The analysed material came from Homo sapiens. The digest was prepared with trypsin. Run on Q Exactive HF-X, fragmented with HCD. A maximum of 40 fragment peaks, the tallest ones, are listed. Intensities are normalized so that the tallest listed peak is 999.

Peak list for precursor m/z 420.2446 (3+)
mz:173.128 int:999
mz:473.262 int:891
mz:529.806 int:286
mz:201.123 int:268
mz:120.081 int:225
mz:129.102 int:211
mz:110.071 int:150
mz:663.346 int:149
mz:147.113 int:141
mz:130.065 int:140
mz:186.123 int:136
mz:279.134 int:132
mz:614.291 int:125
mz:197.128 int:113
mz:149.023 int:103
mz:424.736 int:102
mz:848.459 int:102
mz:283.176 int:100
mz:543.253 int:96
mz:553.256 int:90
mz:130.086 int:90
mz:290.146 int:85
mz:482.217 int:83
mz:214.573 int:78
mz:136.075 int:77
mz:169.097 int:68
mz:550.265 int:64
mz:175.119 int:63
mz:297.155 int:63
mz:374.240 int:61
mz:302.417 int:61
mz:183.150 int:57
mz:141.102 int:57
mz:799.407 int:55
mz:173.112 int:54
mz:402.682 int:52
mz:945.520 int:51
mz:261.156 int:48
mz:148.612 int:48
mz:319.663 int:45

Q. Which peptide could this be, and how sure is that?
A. SLLPK[Carbamidomethyl]LSC[Carbamidomethyl]GVK
P(correct): 0.90
Lower-ranked matches: none

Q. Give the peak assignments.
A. a2 at 173.128; y8²⁺ at 473.262; y9²⁺ at 529.806; b2 at 201.123; y1-H2O at 129.102; y6 at 663.346; y1 at 147.113; y7²⁺ at 424.736; y7 at 848.459; internal-PK[Carbamidomethyl] at 283.176; y1-NH3 at 130.086; y5 at 550.265; y8 at 945.520

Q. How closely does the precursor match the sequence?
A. The error is +0.4 ppm, given a calculated m/z of 420.2444.

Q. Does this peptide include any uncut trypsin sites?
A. There are none.

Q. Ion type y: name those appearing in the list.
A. y1, y5, y6, y7, y8 and y9.

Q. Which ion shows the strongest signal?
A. The peak at m/z 173.128 is assigned to a2, which represents the first 2 residues (SL), charge 1+, minus CO.